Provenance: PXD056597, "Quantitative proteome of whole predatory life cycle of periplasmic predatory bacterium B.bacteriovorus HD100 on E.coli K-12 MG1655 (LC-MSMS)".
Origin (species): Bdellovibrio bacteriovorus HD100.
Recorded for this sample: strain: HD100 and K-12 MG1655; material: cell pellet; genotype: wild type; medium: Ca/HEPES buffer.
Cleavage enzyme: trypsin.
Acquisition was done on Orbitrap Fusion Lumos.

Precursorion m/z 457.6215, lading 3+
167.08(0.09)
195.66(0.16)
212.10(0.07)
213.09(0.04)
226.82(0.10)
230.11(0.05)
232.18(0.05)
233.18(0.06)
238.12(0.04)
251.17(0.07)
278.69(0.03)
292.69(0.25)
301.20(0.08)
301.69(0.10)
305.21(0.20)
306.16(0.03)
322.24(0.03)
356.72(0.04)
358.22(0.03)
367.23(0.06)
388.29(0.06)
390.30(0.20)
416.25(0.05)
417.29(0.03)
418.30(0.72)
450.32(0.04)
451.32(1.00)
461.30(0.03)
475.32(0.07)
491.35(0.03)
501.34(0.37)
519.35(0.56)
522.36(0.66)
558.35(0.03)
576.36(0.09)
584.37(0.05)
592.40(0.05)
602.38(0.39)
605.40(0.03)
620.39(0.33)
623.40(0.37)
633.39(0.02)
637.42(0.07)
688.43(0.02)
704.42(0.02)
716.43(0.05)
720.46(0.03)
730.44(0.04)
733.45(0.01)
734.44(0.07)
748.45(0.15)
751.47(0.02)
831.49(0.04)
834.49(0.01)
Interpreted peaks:
| m/z | ion |
|---|---|
| 451.32 | y1 |
| 522.36 | y2 |
| 623.40 | y3 |
| 751.47 | y4 |
| 418.30 | b1 |
| 519.35 | b2 |
| 620.39 | b3 |
| 748.45 | b4 |
| 605.40 | y3-H2O |
| 733.45 | y4-H2O |
| 734.44 | y4-NH3 |
| 367.23 | y4-H2O++ |
| 834.49 | y5-H2O |
| 501.34 | b2-H2O |
| 602.38 | b3-H2O |
| 730.44 | b4-H2O |
| 831.49 | b5-H2O |
| 390.30 | a1 |
| 491.35 | a2 |
| 592.40 | a3 |
| 720.46 | a4 |
| 212.10 | int TQ-H2O |
| 230.11 | int TQ |
| 305.21 | cleaved tag |
Ranking:
  (+304.21)-ITTQTAK(+304.21): near certain
Mods: a TMTpro tag on the N-terminus and a TMTpro tag on K7 | Elemental formula: C48[13C]14H109N11[15N]4O18 | Calculated monoisotopic mass: 1369.8426 Da | Share of listed intensity explained: 75% | Backbone bonds with an ion: 6 of 6 | Taxon: Bdellovibrio bacteriovorus | Precursor neutral mass: 1369.843 Da | Order not shown by the fragments: none